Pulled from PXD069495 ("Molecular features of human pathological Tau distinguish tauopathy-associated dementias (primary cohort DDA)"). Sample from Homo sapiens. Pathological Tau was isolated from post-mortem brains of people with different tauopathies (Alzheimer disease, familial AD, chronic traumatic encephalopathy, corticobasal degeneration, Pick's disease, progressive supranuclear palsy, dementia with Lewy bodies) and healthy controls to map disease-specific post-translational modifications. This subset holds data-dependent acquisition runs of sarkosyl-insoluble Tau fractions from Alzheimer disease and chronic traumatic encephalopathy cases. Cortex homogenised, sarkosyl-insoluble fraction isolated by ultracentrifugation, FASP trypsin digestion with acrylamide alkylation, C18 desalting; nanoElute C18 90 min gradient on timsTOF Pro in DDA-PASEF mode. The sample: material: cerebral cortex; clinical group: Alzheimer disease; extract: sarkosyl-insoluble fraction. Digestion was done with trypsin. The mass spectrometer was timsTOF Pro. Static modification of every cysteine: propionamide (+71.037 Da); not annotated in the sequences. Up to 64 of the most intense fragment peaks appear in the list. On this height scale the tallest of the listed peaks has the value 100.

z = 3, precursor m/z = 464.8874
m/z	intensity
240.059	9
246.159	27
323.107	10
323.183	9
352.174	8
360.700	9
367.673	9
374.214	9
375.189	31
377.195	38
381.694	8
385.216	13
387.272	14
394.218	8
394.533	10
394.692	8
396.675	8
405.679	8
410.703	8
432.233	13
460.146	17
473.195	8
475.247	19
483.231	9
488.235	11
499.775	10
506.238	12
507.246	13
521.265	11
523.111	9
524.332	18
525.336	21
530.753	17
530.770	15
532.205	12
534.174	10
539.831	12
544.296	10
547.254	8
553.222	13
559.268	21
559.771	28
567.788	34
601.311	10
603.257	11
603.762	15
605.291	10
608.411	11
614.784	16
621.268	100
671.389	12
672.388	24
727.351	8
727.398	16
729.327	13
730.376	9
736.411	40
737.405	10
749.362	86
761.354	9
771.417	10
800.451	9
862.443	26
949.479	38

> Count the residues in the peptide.
Its length is 12 residues.

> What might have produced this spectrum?
EEGQSLKDEMAR (prob. 99%)

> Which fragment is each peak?
y2 (246.16), y3 (377.20), y4 (506.24), y5 (621.27), y6 (749.36), y6++ (375.19), y7 (862.44), y8 (949.48), y8++ (475.25), y10++ (567.79), y4-H2O (488.24), y5-H2O (603.26), y9-NH3++ (530.75), y10-NH3++ (559.27), y10-NH3++ isotope (559.77)

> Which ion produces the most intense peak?
The annotation at m/z 621.268 is y5, which stands for the last 5 residues (DEMAR), charge 1+.

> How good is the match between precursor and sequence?
The calculated m/z comes out at 464.8856, for an error of +3.8 ppm.

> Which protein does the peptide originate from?
Glial fibrillary acidic protein (GFAP, P14136), residues 333 to 344.